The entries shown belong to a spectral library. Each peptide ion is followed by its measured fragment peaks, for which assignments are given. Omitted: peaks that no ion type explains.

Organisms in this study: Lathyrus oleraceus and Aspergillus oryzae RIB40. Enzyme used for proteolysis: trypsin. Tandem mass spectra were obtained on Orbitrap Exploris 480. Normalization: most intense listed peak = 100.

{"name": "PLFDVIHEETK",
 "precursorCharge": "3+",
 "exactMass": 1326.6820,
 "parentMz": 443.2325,
 "peak_mz": [120.081, 129.103, 147.113, 183.149, 211.145, 248.161, 322.155, 362.175, 376.190, 396.152, 473.239, 506.246, 559.283, 615.821, 643.307, 756.393, 970.486],
 "I": [60.8, 35.6, 41.0, 100.0, 38.1, 34.3, 16.3, 15.9, 18.0, 16.1, 27.1, 11.8, 31.7, 17.9, 84.7, 24.8, 42.3],
 "label": ["F immonium", "y1-H2O", "y1", "a2", "b2", "y2", "y5++", "FDV internal", "LFD internal", "HEE internal", "b4", "y4", "y9++", "y10++", "y5", "y6", "y8"]}
Estimated confidence: secure

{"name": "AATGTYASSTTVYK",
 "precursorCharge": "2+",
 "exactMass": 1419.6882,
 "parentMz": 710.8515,
 "peak_mz": [129.103, 136.076, 143.083, 147.113, 173.093, 244.129, 283.141, 301.151, 310.178, 630.799, 698.380, 785.410, 856.438, 1019.510, 1120.565, 1177.582, 1278.612],
 "I": [13.7, 26.9, 42.1, 25.1, 39.4, 19.0, 21.1, 21.0, 40.8, 14.3, 26.4, 82.5, 97.8, 100.0, 37.8, 46.8, 20.7],
 "label": ["y1-H2O", "Y immonium", "b2", "y1", "AT internal", "b3", "b4-H2O", "b4", "y2", "y12-H2O++", "y6", "y7", "y8", "y9", "y10", "y11", "y12"]}
Estimated confidence: secure

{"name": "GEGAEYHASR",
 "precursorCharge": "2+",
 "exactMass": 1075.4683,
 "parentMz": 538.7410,
 "peak_mz": [129.066, 136.075, 159.077, 175.119, 187.071, 240.100, 244.093, 258.110, 262.152, 287.136, 315.128, 317.159, 333.190, 372.676, 381.682, 445.709, 470.246, 501.221, 510.236, 529.738, 530.237, 633.312, 762.353, 833.390, 890.412],
 "I": [26.6, 13.1, 74.7, 13.3, 60.3, 8.4, 59.9, 20.6, 11.9, 15.1, 9.0, 13.2, 47.9, 11.6, 21.6, 71.0, 80.7, 13.6, 9.1, 11.4, 12.5, 96.6, 70.4, 23.6, 100.0],
 "label": ["GA internal", "Y immonium", "a2", "y1", "b2", "EGA-H2O internal", "b3", "EGA internal", "y2", "a4", "b4", "y5++", "y3", "y6-H2O++", "y6++", "y8++", "y4", "y9-H2O++", "y9++", "precursor-H2O++", "precursor-H2O++ isotope", "y5", "y6", "y7", "y8"]}
Estimated confidence: secure

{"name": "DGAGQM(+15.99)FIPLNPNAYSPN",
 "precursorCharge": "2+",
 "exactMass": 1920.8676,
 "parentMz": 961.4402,
 "peak_mz": [133.061, 136.076, 157.097, 185.092, 212.103, 213.086, 230.113, 283.140, 295.110, 317.146, 325.186, 333.124, 397.182, 408.197, 429.171, 446.204, 533.233, 558.193, 576.207, 607.322, 647.280, 695.285, 705.268, 723.278, 762.343, 772.365, 808.368, 818.351, 819.340, 836.361, 876.385, 933.414, 1046.493, 1068.520, 1069.503, 1086.523, 1160.541],
 "I": [6.3, 3.2, 4.2, 6.0, 6.8, 6.8, 100.0, 6.4, 2.6, 27.0, 7.5, 2.4, 3.7, 3.8, 2.8, 5.5, 10.9, 3.1, 5.5, 14.8, 4.0, 2.9, 6.6, 14.6, 15.3, 8.8, 7.9, 8.9, 7.3, 24.7, 3.3, 2.3, 4.7, 3.1, 5.5, 24.1, 7.4],
 "label": ["y1", "Y immonium", "SP-CO internal", "SP internal", "y2-H2O", "y2-NH3", "y2", "PNA internal", "M(+15.99)F internal", "y3", "PLN internal", "GQM(+15.99) internal", "NPNA internal", "M(+15.99)FI internal", "b5", "PNAY internal", "y5-H2O", "b6-H2O", "b6", "PLNPNA internal", "y6-H2O", "a7", "b7-H2O", "b7", "y7", "b8-CH4SO", "a8", "b8-H2O", "b8-NH3", "b8", "y8", "b9", "b10", "y10-H2O", "y10-NH3", "y10", "b11"]}
Estimated confidence: secure